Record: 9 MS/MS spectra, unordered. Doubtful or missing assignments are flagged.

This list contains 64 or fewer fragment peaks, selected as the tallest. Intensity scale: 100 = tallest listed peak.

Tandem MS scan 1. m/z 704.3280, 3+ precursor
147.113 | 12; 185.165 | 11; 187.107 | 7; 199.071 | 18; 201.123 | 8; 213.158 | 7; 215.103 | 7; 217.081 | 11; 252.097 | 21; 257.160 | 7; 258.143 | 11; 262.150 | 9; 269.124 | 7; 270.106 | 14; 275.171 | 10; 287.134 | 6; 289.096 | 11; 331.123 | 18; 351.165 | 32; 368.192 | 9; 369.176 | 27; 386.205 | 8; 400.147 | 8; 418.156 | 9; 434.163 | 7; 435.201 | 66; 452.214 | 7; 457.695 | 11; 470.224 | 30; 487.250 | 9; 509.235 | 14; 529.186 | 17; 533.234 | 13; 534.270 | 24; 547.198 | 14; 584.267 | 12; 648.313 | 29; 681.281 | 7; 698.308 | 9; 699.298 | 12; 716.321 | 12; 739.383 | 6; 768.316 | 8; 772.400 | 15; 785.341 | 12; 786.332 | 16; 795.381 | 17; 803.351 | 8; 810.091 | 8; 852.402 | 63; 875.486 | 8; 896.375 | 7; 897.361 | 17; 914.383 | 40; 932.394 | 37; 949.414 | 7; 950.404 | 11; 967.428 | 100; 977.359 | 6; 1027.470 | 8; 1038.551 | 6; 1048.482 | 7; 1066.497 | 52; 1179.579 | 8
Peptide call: [Carbamidomethyl]-QTVTGGDSEIVDGFNVC[Carbamidomethyl]QK - likely
Measured neutral mass: 2109.962 Da
Fragment annotation: 147.113 (y1) | 185.165 (internal IV-28) | 187.107 (internal VD-28) | 199.071 (internal SE-18) | 201.123 (internal TV) | 213.158 (internal IV) | 215.103 (internal VD) | 217.081 (internal SE) | 257.160 (y2-18) | 258.143 (y2-17) | 269.124 (b2-18) | 270.106 (b2-17) | 275.171 (y2) | 287.134 (b2) | 289.096 (internal C[Carbamidomethyl]Q) | 331.123 (internal TGGD) | 368.192 (b3-18) | 369.176 (b3-17) | 386.205 (b3) | 435.201 (y3) | 470.224 (b4-17) | 487.250 (b4) | 534.270 (y4) | 584.267 (b6-17) | 648.313 (y5) | 698.308 (b7-18) | 699.298 (b7-17) | 716.321 (b7) | 785.341 (b8-18) | 786.332 (b8-17) | 795.381 (y6) | 803.351 (b8) | 852.402 (y7) | 914.383 (b9-18) | 932.394 (b9) | 949.414 (y8-18) | 950.404 (y8-17) | 967.428 (y8) | 1027.470 (b10-18) | 1048.482 (y9-18) | 1066.497 (y9) | 1179.579 (y10)

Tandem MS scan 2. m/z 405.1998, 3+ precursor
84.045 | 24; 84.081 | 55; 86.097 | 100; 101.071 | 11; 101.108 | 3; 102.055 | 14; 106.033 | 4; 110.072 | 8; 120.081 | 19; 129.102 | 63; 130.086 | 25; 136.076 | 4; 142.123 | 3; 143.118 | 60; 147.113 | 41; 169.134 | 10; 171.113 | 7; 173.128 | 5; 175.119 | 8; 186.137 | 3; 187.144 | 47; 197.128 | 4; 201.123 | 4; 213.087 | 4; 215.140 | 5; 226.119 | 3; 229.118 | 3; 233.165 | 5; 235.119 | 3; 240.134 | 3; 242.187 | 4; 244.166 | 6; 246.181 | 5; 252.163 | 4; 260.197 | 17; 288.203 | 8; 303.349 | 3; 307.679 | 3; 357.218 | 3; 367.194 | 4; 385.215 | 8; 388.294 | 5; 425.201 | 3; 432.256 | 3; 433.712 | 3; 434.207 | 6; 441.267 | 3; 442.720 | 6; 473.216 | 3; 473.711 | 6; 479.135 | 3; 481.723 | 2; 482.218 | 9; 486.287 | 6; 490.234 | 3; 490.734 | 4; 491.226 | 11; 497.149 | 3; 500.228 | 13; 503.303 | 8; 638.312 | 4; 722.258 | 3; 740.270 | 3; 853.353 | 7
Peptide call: TIDDLEDKLK with an aluminium ion in place of three protons (+23.958 Da) (unlocalised) - probable
Taxon: Homo sapiens; Measured neutral mass: 1212.578 Da
Fragment annotation: 84.081 (imm(K-17)) | 86.097 (imm(L/I)) | 101.108 (imm(K)) | 129.102 (y1-18) | 130.086 (y1-17) | 147.113 (y1) | 186.137 (y3-17(2+)) | 187.144 (a2) | 197.128 (b2-18) | 201.123 (internal ID-28) | 215.140 (b2) | 229.118 (internal ID) | 242.187 (y2-18) | 252.163 (y4(2+)) | 260.197 (y2) | 388.294 (y3) | 433.712 (y7-18(2+)) | 434.207 (y7-17(2+)) | 442.720 (y7(2+)) | 486.287 (y4-17) | 491.226 (y8-18(2+)) | 497.149 (internal DDLE[Cation:Al]) | 500.228 (y8(2+)) | 638.312 (y5-18)

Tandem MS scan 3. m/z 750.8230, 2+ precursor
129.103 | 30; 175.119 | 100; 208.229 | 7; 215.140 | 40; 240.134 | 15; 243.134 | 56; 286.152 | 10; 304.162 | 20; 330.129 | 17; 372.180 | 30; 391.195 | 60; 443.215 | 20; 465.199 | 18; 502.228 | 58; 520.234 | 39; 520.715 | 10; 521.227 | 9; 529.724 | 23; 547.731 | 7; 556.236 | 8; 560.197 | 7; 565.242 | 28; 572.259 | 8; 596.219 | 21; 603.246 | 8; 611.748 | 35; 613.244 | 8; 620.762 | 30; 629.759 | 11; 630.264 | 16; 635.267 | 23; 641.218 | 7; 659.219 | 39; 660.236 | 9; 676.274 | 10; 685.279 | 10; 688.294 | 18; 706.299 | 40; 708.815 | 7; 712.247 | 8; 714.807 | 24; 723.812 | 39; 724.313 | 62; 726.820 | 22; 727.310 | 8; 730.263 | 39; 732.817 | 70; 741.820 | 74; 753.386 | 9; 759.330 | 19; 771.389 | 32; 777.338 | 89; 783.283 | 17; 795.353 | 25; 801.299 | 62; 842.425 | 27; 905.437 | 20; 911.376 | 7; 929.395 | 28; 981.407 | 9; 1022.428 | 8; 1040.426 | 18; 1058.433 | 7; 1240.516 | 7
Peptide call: LEEAEKAADESER + an aluminium ion in place of three protons (+23.958 Da) (site open) - probable
Measured neutral mass: 1499.631 Da
Fragment annotation: 175.119 (y1) | 215.140 (a2) | 243.134 (b2) | 286.152 (y2-18) | 304.162 (y2) | 330.129 (internal EEA) | 372.180 (b3) | 391.195 (y3) | 443.215 (b4) | 502.228 (y4-18) | 520.234 (y4) | 520.715 (y9-18(2+)) | 529.724 (y9(2+)) | 556.236 (y10-18(2+)) | 565.242 (y10(2+)) | 596.219 (b5) | 620.762 (y11-18(2+)) | 629.759 (y11(2+)) | 630.264 (y11(2+) M+1) | 635.267 (y5) | 685.279 (y12-18(2+)) | 688.294 (y6-18) | 706.299 (y6) | 724.313 (b6) | 741.820 (p-18(2+)) | 759.330 (y7-18) | 777.338 (y7) | 795.353 (b7) | 905.437 (y8) | 981.407 (b9) | 1040.426 (y9-18) | 1058.433 (y9) | 1240.516 (y11-18)

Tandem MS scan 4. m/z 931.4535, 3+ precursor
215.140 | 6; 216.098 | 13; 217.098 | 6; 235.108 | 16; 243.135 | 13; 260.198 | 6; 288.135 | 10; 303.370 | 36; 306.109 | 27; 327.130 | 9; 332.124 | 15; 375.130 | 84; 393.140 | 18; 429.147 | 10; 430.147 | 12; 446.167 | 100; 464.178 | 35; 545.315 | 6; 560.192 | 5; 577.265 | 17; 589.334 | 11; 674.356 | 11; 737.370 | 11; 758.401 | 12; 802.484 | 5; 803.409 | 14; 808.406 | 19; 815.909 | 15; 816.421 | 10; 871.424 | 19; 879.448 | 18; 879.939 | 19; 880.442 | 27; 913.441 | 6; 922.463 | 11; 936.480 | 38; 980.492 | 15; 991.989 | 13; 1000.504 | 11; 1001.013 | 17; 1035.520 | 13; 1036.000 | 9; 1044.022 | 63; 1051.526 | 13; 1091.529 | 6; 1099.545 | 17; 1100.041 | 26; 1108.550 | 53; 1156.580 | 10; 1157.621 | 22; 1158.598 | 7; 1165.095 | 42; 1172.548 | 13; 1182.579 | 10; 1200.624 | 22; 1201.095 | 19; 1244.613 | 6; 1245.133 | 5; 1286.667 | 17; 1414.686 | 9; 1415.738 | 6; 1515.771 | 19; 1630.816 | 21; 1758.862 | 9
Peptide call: [Carbamyl]-DFSALESQLQDTQELLQEENRQK - probable
Molecular formula: C116H186N34O46; Matched intensity: 74%; Taxon: Homo sapiens; Measured neutral mass: 2791.339 Da
Fragment annotation: 215.140 (internal LE-28) | 216.098 (internal SQ) | 217.098 (internal FS-18) | 235.108 (internal FS) | 243.135 (internal LE) | 306.109 (b2) | 375.130 (b3-18) | 393.140 (b3) | 446.167 (b4-18) | 464.178 (b4) | 545.315 (y4) | 577.265 (b5) | 674.356 (y5) | 758.401 (y12(2+)) | 803.409 (y6) | 815.909 (y13(2+)) | 871.424 (y14-17(2+)) | 879.939 (y14(2+)) | 880.442 (y14(2+) M+1) | 913.441 (y7-18) | 936.480 (y15(2+)) | 991.989 (y16-17(2+)) | 1000.504 (y16(2+)) | 1001.013 (y16(2+) M+1) | 1035.520 (y17-17(2+)) | 1044.022 (y17(2+)) | 1099.545 (y18-18(2+)) | 1100.041 (y18-17(2+)) | 1108.550 (y18(2+)) | 1156.580 (y19-17(2+)) | 1157.621 (y9) | 1165.095 (y19(2+)) | 1200.624 (y20(2+)) | 1286.667 (y10) | 1515.771 (y12) | 1630.816 (y13) | 1758.862 (y14)

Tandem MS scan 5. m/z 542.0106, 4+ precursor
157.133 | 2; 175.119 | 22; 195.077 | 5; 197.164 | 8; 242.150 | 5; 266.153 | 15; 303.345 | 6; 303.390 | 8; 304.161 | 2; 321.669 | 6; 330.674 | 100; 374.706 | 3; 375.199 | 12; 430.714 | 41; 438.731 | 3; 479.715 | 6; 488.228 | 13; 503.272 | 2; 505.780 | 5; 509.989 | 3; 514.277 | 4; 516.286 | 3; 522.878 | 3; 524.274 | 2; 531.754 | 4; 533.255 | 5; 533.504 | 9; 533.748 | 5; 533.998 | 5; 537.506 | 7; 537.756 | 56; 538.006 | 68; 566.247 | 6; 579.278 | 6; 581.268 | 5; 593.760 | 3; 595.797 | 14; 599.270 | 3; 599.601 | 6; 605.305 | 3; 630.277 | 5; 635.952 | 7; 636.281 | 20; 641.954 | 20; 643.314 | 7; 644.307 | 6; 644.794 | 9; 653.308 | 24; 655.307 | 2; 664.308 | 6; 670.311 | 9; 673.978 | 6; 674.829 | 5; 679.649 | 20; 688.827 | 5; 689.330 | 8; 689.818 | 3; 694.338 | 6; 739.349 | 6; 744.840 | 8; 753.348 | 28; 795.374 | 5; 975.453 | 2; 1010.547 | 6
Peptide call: unidentified
Measured neutral mass: 2164.013 Da

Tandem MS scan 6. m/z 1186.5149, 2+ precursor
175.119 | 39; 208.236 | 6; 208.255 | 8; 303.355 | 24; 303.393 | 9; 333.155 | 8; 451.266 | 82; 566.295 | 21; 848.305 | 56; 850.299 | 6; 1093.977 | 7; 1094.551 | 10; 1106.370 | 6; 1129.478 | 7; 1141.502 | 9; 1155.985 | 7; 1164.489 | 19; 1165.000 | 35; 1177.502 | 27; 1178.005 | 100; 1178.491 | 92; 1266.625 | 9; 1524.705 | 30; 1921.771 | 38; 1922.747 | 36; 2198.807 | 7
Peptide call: NAFAC[Carbamidomethyl]FDEEATGTIQEDYLR and a sodium ion in place of a proton (+21.982 Da), position not fixed by the fragments - possible
Measured neutral mass: 2371.015 Da
Fragment annotation: 175.119 (y1) | 333.155 (b3) | 451.266 (y3) | 566.295 (y4) | 848.305 (b7) | 1093.977 (y18(2+)) | 1094.551 (y9) | 1106.370 (b9) | 1129.478 (y19(2+)) | 1177.502 (p-18(2+)) | 1178.005 (p-17(2+)) | 1266.625 (y11) | 1524.705 (y13) | 1921.771 (b17)

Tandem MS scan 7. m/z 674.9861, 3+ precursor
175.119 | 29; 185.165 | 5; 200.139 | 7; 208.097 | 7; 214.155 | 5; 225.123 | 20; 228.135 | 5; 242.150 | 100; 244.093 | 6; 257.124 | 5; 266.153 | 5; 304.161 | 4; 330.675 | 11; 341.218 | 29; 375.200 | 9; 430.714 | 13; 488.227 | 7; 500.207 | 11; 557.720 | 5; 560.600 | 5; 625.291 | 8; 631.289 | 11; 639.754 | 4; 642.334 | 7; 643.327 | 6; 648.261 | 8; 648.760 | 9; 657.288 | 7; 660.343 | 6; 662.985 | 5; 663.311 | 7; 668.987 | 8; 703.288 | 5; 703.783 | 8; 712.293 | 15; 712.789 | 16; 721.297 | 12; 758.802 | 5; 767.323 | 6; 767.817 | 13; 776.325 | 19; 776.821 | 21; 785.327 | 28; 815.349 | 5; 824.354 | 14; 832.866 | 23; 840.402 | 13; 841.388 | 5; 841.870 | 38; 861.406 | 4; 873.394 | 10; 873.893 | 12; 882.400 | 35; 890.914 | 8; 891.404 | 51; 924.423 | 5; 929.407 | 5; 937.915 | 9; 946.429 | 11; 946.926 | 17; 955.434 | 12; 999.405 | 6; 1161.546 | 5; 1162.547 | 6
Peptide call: IQVLQQQADDAEERAER and an aluminium ion in place of three protons (+23.958 Da), position not fixed by the fragments - probable
Measured neutral mass: 2021.936 Da
Fragment annotation: 175.119 (y1) | 200.139 (internal QV-28) | 214.155 (a2) | 225.123 (b2-17) | 228.135 (internal QV) | 242.150 (b2) | 257.124 (internal QQ) | 266.153 (y4(2+)) | 304.161 (y2) | 330.675 (y5(2+)) | 341.218 (b3) | 375.200 (y3) | 430.714 (y7(2+)) | 500.207 (y8(2+)) | 557.720 (y9(2+)) | 642.334 (y5-18) | 648.261 (y11-18(2+)) | 648.760 (y11-17(2+)) | 660.343 (y5) | 668.987 (p-18(3+)) | 712.293 (y12-18(2+)) | 712.789 (y12-17(2+)) | 721.297 (y12(2+)) | 776.325 (y13-18(2+)) | 776.821 (y13-17(2+)) | 785.327 (y13(2+)) | 832.866 (y14-18(2+)) | 841.870 (y14(2+)) | 882.400 (y15-18(2+)) | 891.404 (y15(2+)) | 946.429 (y16-18(2+)) | 946.926 (y16-17(2+)) | 955.434 (y16(2+)) | 999.405 (y8)

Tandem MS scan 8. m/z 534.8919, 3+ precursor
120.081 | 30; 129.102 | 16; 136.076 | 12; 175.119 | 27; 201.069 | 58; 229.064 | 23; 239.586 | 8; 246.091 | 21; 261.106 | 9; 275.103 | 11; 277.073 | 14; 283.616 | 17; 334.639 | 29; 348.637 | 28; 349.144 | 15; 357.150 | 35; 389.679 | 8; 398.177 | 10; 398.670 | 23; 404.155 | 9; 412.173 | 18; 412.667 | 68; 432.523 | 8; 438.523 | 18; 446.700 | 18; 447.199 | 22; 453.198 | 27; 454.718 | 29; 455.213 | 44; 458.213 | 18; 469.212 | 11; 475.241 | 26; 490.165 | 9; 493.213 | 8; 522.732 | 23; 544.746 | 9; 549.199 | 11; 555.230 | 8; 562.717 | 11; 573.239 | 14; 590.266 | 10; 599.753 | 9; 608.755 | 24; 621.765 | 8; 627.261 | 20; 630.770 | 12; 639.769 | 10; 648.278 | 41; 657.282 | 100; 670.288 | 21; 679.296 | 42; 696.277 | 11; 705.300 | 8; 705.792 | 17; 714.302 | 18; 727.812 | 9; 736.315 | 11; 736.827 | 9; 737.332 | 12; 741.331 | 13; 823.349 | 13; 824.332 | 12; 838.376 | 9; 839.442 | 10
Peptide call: MNPGDVITFDNWR, carrying a calcium ion in place of two protons (+37.947 Da) at an undetermined site - probable
Taxon: Homo sapiens; Measured neutral mass: 1601.654 Da
Fragment annotation: 120.081 (imm(F)) | 175.119 (y1) | 229.064 (b2-17) | 246.091 (b2) | 453.198 (y11(3+)) | 458.213 (y3-17) | 475.241 (y3) | 573.239 (y4-17) | 590.266 (y4) | 621.765 (y10-18(2+)) | 630.770 (y10(2+)) | 670.288 (y11-18(2+)) | 679.296 (y11(2+)) | 727.812 (y12-17(2+)) | 736.315 (y12(2+)) | 737.332 (y5) | 838.376 (y6)

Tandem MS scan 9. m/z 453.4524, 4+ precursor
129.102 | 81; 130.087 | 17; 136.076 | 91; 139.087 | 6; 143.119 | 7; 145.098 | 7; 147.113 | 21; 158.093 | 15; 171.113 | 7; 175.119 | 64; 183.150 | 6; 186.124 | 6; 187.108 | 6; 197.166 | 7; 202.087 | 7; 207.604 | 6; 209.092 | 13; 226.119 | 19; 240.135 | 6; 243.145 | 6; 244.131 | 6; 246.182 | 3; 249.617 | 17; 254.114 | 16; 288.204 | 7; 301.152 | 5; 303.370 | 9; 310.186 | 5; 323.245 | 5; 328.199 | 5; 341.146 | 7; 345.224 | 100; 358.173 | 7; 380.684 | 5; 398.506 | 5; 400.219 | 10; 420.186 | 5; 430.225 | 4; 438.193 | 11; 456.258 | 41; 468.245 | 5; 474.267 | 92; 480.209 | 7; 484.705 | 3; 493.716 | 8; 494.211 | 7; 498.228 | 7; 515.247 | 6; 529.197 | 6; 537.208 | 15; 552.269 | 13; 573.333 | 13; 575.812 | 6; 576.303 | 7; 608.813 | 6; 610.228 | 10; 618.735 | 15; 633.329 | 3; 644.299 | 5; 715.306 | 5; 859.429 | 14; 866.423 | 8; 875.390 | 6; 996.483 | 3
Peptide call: NKDQGTYEDYVEGLR with an aluminium ion in place of three protons (+23.958 Da) (unlocalised) - probable
Taxon: Homo sapiens; Measured neutral mass: 1809.780 Da
Fragment annotation: 136.076 (imm(Y)) | 143.119 (internal GL-28) | 158.093 (y1-17) | 171.113 (internal GL) | 175.119 (y1) | 226.119 (b2-17) | 243.145 (b2) | 244.131 (internal KD) | 249.617 (y4(2+)) | 288.204 (y2) | 328.199 (y3-17) | 341.146 (b3-17) | 345.224 (y3) | 358.173 (b3) | 380.684 (y6(2+)) | 438.193 (y7(2+)) | 480.209 (y4-18) | 493.716 (y8-18(2+)) | 494.211 (y8-17(2+)) | 498.228 (y4) | 644.299 (b6) | 875.390 (y7)

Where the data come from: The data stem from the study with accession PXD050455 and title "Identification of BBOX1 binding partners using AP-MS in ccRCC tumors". The sample derives from Homo sapiens. Recorded for this sample: material: cell-derived xenograft tumor; extract: HA-agarose immunoprecipitate, tryptic digest. Digestion of the proteins employed trypsin. Which instrument and fragmentation? Q Exactive HF and HCD.